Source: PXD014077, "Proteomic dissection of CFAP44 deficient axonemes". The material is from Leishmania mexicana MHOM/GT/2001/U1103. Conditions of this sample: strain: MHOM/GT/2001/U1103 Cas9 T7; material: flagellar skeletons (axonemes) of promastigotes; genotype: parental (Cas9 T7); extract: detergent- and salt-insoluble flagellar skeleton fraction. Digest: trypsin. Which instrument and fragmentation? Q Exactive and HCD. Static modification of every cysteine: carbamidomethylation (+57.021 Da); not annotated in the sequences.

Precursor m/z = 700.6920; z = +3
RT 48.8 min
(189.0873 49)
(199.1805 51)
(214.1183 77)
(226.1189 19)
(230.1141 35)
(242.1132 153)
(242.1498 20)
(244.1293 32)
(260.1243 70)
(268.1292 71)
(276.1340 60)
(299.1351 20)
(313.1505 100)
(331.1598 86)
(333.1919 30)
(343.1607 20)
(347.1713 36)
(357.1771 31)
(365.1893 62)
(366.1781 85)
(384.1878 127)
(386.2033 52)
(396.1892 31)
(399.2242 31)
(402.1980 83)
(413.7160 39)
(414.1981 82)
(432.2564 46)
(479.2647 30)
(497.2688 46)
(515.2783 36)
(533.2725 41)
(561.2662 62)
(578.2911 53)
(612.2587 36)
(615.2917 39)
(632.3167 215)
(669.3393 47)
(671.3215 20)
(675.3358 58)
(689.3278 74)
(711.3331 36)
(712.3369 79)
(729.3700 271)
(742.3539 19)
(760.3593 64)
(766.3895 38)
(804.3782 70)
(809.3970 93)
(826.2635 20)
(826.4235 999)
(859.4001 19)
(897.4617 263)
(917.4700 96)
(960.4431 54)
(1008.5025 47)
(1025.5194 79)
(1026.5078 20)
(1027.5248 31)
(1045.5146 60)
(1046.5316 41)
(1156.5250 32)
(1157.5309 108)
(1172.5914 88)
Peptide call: STAAALPSTGAFQAPPPQTMR
Assignment confidence: very high, 99%
Runners-up: n/a
Modifications: none; Chemical formula: C91H146N26O29S; Precursor mass error: +3.4 ppm; Intensity explained: 67%; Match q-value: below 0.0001; Protein match: Uncharacterized protein (LMXM_25_0600, E9AXD7); Protein's organism: Leishmania mexicana; Observed mass: 2099.054 Da; Order taken from the database: S1-T2, P7-A11, P17-R21
Fragment matches: 632.3167 is y5, 729.3700 is y6, 365.1893 is y6++, 826.4235 is y7, 413.7160 is y7++, 897.4617 is y8, 1025.5194 is y9, 1172.5914 is y10, 189.0873 is b2, 260.1243 is b3, 331.1598 is b4, 402.1980 is b5, 515.2783 is b6, 615.2917 is y5-NH3, 809.3970 is y7-NH3, 242.1132 is b3-H2O, 313.1505 is b4-H2O, 384.1878 is b5-H2O, 497.2688 is b6-H2O, 214.1183 is AAA internal, 226.1189 is PQ internal, 230.1141 is QT internal, 244.1293 is TAA internal, 276.1340 is FQ internal, 343.1607 is PSTG internal, 347.1713 is AFQ internal, 399.2242 is LPST internal, 414.1981 is PSTGA internal, 561.2662 is PSTGAF internal